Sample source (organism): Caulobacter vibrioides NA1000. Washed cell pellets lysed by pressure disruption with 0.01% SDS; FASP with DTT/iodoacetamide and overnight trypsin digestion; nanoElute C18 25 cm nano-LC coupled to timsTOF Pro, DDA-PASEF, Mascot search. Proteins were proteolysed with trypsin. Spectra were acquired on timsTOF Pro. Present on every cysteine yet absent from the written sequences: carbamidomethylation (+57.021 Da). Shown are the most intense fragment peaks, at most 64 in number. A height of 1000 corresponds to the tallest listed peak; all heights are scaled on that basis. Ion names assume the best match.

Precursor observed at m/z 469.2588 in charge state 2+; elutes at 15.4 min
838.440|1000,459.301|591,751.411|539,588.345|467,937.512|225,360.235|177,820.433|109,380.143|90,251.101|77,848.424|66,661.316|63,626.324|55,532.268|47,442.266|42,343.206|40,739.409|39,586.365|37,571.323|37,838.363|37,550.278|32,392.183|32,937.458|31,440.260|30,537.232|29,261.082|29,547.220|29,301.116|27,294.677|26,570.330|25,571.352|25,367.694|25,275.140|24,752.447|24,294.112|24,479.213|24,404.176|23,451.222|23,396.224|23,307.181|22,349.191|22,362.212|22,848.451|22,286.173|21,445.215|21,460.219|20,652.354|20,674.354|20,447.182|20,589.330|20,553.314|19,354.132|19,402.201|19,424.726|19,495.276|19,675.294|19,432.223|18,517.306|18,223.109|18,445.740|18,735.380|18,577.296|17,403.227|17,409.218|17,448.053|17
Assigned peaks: y7 838.440 | y4 459.301 | y6 751.411 | y5 588.345 | precursor 937.512 | y3 360.235 | y7-H2O 820.433 | internal SYE 380.143 | internal SY 251.101 | y3-NH3 343.206 | y5-NH3 571.323 | internal YEV 392.183 | y5²⁺ 294.677 | y5-H2O 570.330 | y6-NH3²⁺ 367.694 | b4 479.213 | a4 451.222 | internal SY-CO 223.109
Candidates:
* VSYEVGKR [confident, 99%]
Elemental formula: C41H68N12O13
Error: +0.2 ppm
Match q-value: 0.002
Protein: NADH-quinone oxidoreductase chain L (nuoL, A0A0H3C8S0)
Position in protein: 647-654
Protein's organism: Caulobacter vibrioides
Precursor neutral mass: 936.503 Da
Order not fixed by the main ion series: G6-R8